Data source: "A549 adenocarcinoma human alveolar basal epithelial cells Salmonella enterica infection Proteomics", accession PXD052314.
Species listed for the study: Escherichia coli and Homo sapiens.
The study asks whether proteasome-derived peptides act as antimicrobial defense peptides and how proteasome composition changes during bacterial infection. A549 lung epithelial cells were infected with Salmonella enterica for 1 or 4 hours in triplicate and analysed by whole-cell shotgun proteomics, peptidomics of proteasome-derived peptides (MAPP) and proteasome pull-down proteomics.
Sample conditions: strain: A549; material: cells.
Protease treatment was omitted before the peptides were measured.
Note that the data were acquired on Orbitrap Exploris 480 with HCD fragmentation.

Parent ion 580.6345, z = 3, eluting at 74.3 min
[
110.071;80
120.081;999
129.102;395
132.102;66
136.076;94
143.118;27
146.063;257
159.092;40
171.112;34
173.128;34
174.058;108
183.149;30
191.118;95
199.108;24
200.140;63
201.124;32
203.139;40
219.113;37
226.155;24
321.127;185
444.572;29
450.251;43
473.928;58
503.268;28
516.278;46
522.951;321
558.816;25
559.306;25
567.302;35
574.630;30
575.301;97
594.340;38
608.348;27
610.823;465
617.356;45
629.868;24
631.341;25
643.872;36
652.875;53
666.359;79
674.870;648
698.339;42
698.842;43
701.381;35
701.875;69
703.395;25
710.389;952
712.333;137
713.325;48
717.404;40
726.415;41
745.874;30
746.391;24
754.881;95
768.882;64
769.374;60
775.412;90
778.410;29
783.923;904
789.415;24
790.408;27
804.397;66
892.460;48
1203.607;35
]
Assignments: F immonium (120.081), a1 (146.063), b1 (174.058), internal-FA-CO (191.118), internal-AK (200.140), internal-FA (219.113), b2 (321.127), y11^3 (450.251), y12^3 (473.928), y13^3 (522.951), parent-H2O^3 (574.630), y9^2 (575.301), y10^2 (610.823), y5 (631.341), y11-NH3^2 (666.359), y11^2 (674.870), y12-H2O^2 (701.381), y12-NH3^2 (701.875), y12^2 (710.389), y13-NH3^2 (775.412), y6 (778.410), y13^2 (783.923), y7 (892.460), y10-NH3 (1203.607)
Likeliest peptide: (+42.01)-MFAKATRNFLREVD (confidence 99%)
Mods: acetylation on the N-terminus
Theoretical neutral mass: 1738.8825 Da
Precursor mass error: -0.5 ppm
Backbone bonds with an ion: 8 of 13
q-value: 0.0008
Organism: Homo sapiens
Order not shown by the fragments: T6-R7, L10-D14